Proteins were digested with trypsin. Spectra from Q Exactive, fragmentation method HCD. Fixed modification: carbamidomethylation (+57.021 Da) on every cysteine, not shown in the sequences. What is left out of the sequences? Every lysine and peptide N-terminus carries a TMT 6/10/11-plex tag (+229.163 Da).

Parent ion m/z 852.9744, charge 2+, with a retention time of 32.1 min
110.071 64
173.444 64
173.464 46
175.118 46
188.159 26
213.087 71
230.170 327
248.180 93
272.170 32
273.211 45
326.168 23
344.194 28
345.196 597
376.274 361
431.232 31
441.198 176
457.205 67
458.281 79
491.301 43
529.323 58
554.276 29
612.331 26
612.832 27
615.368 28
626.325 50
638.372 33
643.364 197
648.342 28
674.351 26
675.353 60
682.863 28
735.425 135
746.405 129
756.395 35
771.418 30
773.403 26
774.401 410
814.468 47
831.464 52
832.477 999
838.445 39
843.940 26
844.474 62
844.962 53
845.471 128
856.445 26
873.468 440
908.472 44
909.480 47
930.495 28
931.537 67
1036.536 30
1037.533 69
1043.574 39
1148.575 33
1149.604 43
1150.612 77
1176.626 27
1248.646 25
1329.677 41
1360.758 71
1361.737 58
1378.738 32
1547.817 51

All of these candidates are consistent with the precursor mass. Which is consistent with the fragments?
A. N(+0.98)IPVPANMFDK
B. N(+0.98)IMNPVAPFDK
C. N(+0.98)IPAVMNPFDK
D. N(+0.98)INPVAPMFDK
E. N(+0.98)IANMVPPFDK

E, sequence N(+0.98)IANMVPPFDK.

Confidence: very high
Explained peaks:
- y1, 376.274
- y2, 491.301
- y3, 638.372
- y4, 735.425
- y5, 832.477
- y6, 931.537
- y8, 1176.626
- y10, 1360.758
- b1, 345.196
- b2, 458.281
- b3, 529.323
- b4, 643.364
- b5, 774.401
- b6, 873.468
- b10, 1329.677
- y5-H2O, 814.468
- b4-NH3, 626.325
- b5-H2O, 756.395
- b6-NH3, 856.445
- a4, 615.368
- a5, 746.405
- a6, 845.471
- internal PPFD, 457.205
- whole tag, 230.170